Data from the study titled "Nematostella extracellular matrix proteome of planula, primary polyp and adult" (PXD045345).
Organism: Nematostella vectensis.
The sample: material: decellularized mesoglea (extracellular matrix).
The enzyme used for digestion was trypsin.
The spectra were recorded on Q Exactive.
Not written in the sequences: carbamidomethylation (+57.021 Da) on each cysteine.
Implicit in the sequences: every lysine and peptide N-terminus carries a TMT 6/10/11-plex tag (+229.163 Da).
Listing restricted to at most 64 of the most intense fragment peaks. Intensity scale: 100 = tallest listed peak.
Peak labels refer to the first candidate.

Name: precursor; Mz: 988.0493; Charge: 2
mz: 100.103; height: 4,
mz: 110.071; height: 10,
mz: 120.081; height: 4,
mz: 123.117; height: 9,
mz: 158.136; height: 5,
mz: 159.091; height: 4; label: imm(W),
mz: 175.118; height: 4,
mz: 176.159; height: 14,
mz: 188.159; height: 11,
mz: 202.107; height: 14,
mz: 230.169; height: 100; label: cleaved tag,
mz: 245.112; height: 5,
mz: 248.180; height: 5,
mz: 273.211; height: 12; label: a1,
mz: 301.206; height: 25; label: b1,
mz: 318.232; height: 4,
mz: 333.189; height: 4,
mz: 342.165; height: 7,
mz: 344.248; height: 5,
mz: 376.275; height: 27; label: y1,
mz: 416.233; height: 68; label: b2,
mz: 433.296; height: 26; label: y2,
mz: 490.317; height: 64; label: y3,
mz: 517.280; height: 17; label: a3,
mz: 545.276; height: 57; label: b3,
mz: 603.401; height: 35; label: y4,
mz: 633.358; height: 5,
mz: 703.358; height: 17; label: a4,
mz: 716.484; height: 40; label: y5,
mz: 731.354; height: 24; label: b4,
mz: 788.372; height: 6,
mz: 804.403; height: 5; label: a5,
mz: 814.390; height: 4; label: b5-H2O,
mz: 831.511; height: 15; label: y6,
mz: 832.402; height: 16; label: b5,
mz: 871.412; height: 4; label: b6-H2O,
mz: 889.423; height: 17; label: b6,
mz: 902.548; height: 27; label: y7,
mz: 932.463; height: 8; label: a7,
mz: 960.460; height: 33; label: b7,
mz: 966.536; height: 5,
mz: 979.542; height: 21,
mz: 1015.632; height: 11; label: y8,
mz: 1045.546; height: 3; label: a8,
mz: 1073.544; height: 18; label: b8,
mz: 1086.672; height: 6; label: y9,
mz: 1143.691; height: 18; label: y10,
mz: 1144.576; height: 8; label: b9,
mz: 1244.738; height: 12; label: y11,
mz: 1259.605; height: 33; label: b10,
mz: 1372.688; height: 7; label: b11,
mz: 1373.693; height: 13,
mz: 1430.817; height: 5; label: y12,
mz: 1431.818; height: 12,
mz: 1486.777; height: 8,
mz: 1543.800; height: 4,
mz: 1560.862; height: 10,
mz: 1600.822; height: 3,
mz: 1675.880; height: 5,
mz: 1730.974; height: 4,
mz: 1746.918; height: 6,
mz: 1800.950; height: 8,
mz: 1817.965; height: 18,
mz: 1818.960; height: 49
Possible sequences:
1. ADEWTGAIADILGGK 0.99
PTMs: only the fixed ones; Elemental formula: C83[13C]8H145N19[15N]2O27; Calculated monoisotopic mass: 1974.0828 Da; Mass error: +0.6 ppm; Bonds covered: 14 of 14; Protein: Alanine--tRNA ligase (NEMVEDRAFT_v1g189992, A7SHU9); Residues: 912-926; Taxon: Nematostella vectensis; Neutral mass: 1974.084 Da; Order not shown by the fragments: none